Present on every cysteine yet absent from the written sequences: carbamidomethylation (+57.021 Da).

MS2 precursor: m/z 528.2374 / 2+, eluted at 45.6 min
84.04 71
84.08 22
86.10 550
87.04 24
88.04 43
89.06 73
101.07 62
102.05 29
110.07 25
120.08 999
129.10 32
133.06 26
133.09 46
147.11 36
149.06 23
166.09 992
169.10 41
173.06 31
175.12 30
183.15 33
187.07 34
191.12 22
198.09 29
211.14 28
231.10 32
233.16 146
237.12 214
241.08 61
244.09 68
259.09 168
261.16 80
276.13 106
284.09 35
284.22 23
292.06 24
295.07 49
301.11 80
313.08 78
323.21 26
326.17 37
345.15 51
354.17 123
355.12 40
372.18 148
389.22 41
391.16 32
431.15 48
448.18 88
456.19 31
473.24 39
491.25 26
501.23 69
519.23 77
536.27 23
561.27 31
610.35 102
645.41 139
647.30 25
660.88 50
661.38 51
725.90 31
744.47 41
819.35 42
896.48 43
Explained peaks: [(166.09, "y(1)"), (237.12, "y(2)"), (259.09, "b(2)"), (372.18, "b(3)"), (647.30, "b(5)"), (819.35, "b(7)"), (391.16, "y(4)-H2O"), (241.08, "b(2)-H2O"), (354.17, "b(3)-H2O"), (501.23, "b(4)-H2O"), (102.05, "a(1)"), (231.10, "a(2)"), (519.23, "p-H2O++"), (173.06, "internal GD"), (187.07, "internal DA"), (233.16, "internal LF-CO"), (244.09, "internal GDA"), (261.16, "internal LF"), (276.13, "internal FQ"), (301.11, "internal QGD"), (389.22, "internal LFQ"), (448.18, "internal FQGD"), (84.04, "immonium E-H2O"), (86.10, "immonium L/I"), (88.04, "immonium D"), (101.07, "immonium Q"), (120.08, "immonium F")]
Sequence: EELFQGDAF (confidence 0.98)
Calculated mass: 1054.4607 Da | Explained intensity: 75% | Backbone bonds with an ion: 5 of 8 | Protein match: Glucose-6-phosphate 1-dehydrogenase (G6PD, P11413) | Taxon: Homo sapiens | Measured neutral mass: 1054.460 Da | Peptide ends: one end was not made by the enzyme

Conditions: The origin of the sample is Homo sapiens. Conditions of this sample: strain: HEK293T; material: immunoprecipitated Flag-tagged G6PD (gel band); extract: anti-Flag immunoprecipitation, in-gel tryptic digest. The peptides come from proteins digested with trypsin. Setup: Q Exactive, HCD.